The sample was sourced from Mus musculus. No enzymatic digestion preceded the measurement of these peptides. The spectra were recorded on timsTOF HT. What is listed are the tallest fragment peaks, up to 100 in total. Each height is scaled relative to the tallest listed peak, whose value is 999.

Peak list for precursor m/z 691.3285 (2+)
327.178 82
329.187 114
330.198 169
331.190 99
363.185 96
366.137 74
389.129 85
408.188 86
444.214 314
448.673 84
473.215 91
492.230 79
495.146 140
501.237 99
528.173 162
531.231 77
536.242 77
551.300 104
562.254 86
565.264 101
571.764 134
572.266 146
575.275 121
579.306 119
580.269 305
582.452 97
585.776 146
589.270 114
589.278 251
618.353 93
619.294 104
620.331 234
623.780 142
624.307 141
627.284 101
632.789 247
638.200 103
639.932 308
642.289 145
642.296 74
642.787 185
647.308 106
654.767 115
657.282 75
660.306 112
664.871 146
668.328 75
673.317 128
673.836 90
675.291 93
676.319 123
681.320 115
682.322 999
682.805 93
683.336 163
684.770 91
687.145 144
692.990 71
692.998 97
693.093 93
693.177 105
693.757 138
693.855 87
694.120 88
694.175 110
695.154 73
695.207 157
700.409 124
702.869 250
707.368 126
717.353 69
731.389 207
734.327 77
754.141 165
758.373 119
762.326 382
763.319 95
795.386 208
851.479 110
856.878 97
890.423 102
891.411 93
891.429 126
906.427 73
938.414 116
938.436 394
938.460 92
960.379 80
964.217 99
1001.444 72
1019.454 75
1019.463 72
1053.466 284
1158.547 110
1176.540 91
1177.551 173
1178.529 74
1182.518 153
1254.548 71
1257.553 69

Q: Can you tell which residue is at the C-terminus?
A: Valine, i.e. V.

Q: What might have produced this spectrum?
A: KAEDGSSSKEGTSV
Confidence in the match: very high, 99%
Could also be: none

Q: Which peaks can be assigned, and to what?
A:
682.322  precursor-H2O++
938.436  y10+
762.326  b8+
444.214  b4+
580.269  b12-H2O++
1053.466  y11+
632.789  b13++
620.331  y6+
1177.551  b12+
1182.518  y12+
623.780  b13-H2O++
707.368  y7+
329.187  b3+
589.270  b12++
890.423  b9+
627.284  y13++
501.237  b5+
363.185  y4+
675.291  b7+
682.805  precursor-NH3++
389.129  EDGS internal
492.230  y5+
657.282  b7-H2O+
1001.444  b10-H2O+
1019.463  b10+

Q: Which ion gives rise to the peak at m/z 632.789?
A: m/z 632.789: b13++, the first 13 residues (KAEDGSSSKEGTS), charge 2+.

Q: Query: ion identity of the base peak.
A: That's precursor-H2O++ at m/z 682.322, in other words the whole peptide after loss of water.